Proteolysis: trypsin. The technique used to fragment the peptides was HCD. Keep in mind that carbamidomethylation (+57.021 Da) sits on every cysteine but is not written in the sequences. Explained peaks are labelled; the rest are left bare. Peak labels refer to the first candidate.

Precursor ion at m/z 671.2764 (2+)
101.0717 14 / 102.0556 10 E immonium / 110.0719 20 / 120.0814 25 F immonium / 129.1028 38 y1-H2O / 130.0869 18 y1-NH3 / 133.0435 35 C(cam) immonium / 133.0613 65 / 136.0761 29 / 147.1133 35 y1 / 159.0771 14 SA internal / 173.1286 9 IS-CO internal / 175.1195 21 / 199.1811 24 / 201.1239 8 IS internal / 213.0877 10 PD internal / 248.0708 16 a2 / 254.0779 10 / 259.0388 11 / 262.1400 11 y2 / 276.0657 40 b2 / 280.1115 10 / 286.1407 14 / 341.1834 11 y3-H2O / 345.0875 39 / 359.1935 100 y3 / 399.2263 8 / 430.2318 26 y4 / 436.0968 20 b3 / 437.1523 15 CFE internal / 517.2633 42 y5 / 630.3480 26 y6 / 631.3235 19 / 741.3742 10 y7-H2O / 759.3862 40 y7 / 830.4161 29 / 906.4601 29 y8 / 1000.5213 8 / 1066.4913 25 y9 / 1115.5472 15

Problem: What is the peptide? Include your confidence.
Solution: DCCFEISAPDK
Estimated confidence: very high, 99%
Probably mixed in: LLDGLAQAQAEGR, charge 2, m/z 671.36; its peaks: y1 (175.1195), b4 (399.2263), y8 (830.4161), y10 (1000.5213), y11 (1115.5472)